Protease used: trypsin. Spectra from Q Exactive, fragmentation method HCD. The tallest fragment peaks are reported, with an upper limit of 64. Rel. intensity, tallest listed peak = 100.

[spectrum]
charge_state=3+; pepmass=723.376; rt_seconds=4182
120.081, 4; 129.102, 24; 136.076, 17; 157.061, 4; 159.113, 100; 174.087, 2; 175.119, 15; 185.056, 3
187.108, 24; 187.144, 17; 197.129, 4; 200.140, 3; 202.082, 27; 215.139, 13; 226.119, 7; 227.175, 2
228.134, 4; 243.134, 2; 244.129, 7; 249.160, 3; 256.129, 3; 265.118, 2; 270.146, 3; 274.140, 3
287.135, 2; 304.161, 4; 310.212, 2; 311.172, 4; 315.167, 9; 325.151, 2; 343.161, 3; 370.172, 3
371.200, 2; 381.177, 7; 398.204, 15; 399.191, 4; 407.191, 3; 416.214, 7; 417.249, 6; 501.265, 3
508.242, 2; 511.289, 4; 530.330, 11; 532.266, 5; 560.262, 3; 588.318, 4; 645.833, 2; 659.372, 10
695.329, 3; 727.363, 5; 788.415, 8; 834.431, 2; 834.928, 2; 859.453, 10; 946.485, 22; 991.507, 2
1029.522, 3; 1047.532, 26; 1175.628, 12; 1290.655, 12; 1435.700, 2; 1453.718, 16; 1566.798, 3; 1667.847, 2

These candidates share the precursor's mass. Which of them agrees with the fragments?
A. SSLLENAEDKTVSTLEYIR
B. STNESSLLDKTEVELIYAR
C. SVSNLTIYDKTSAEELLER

C

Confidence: 0.99
Peak labels:
159.113,a2
202.082,int(SN)
1047.532,y9
187.108,b2
946.485,y8
187.144,int(LT-CO)
136.076,imm. Y
1453.718,y12
175.119,y1
215.139,int(LT)
1175.628,y10
1290.655,y11
530.330,y4
659.372,y5
859.453,y7
315.167,int(SNL)
788.415,y6
416.214,int(SNLT)
244.129,int(DK)
417.249,y3
727.363,y12++
304.161,y2
588.318,y10++
228.134,int(NL)
197.129,int(LT-H2O)
200.140,int(NL-CO)
1029.522,y9-H2O
1566.798,y13
274.140,b3
256.129,b3-H2O
407.191,int(YDK)
501.265,b5
370.172,b4-H2O
834.928,y14++ 13C
227.175,int(LL)
508.242,int(YDKT)
1667.847,y14
287.135,y2-NH3
834.431,y14++
243.134,int(EL)
645.833,y11++
174.087,int(SN-CO)
991.507,y17++
1435.700,y12-H2O